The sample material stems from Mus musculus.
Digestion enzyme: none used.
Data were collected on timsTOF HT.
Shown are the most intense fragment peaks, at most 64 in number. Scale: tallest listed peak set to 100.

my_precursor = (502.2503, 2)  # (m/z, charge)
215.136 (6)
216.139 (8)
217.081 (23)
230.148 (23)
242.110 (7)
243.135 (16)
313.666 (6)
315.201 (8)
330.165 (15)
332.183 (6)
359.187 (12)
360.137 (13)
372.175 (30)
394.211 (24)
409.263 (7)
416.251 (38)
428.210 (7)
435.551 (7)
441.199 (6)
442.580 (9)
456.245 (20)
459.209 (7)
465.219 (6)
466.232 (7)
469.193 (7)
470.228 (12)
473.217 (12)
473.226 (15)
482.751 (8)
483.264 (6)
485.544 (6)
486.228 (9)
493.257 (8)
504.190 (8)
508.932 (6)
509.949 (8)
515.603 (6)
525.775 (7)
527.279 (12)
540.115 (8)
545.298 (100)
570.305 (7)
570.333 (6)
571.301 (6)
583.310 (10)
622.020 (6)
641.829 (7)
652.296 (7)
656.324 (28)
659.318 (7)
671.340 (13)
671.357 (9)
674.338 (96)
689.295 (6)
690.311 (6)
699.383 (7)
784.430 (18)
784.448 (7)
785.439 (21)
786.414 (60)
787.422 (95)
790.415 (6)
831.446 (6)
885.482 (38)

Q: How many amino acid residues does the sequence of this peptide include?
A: Length: 9 residues.

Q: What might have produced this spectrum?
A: SEIEETKPA
Est. probability: 99%

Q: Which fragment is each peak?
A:
217.08  b(2)
230.15  internal TK
243.14  internal EI
315.20  y(3)
330.17  b(3)
360.14  internal EET
372.18  internal EIE
394.21  y(7)²⁺
416.25  y(4)
441.20  b(4)-H2O
456.25  internal ETKP
459.21  b(4)
473.23  internal IEET
527.28  y(5)-H2O
545.30  y(5)
656.32  y(6)-H2O
674.34  y(6)
689.30  b(6)
787.42  y(7)

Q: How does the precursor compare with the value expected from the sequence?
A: We calculate m/z 502.2508, so the error is -0.9 ppm.

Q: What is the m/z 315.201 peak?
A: The ion at m/z 315.201 is y(3), corresponding to the last 3 residues (KPA), charge 1+.

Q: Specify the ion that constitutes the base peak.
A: At m/z 545.298 the ion is y(5), which denotes the last 5 residues (ETKPA), charge 1+.

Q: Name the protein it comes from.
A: NADH dehydrogenase [ubiquinone] 1 alpha subcomplex subunit 9, mitochondrial (Ndufa9, Q9DC69), residues 364 to 372.